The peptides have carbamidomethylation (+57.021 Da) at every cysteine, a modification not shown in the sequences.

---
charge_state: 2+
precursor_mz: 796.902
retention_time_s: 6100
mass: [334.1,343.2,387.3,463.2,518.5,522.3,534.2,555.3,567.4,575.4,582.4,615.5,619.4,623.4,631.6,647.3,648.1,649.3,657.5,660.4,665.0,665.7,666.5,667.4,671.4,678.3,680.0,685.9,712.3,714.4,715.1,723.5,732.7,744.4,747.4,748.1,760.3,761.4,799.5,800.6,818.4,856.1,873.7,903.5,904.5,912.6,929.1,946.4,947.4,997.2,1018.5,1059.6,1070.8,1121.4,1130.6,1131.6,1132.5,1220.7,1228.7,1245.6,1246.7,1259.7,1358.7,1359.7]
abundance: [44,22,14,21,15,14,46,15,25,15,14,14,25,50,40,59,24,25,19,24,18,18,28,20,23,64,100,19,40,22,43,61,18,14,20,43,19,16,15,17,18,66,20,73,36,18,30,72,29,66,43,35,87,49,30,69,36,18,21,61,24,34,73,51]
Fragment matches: {"334.1": "b2", "463.2": "b3", "534.2": "b4", "575.4": "y5", "623.4": "b11 2+", "647.3": "b5", "648.1": "b5 13C", "680.0": "b12 2+", "714.4": "y13-H2O 2+ or b13-H2O 2+", "723.5": "y13 2+ or b13 2+", "747.4": "a6", "761.4": "y7", "818.4": "y8", "903.5": "b8", "904.5": "b8 13C", "946.4": "y9", "947.4": "y9 13C", "1018.5": "b9", "1059.6": "y10", "1130.6": "y11", "1131.6": "b10", "1132.5": "b10 13C", "1245.6": "b11", "1246.7": "b11 13C", "1259.7": "y12", "1358.7": "b12", "1359.7": "b12 13C"}
Top hit: FWEAIKGADLNLSE
Confidence in the match: almost certain
Intensity explained: 53%
Source protein: Sulfite reductase [NADPH] subunit beta (sir1, Q1K9C2)
Protein positions: 795-808
Species: Schizosaccharomyces pombe

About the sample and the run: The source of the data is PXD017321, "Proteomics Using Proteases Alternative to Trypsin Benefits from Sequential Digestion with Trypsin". Sample origin: Schizosaccharomyces pombe OY26. Cells lysed in RIPA with protease inhibitors, short in-gel run on 4-12% Bis-Tris gel, reduction/alkylation, in-gel digestion (AspN or GluC, 16 h), C18 StageTip desalting; nanoLC C18 110 min gradient, Orbitrap Elite, top-20 CID in ion trap. Conditions of this sample: strain: oy26; material: whole cell lysate; extract: in-gel digest with GluC. The proteins were cleaved with Glu-C. Acquisition details: instrument LTQ Orbitrap Elite, fragmentation CID. MS2 resolution: low (0.5 m/z tolerance).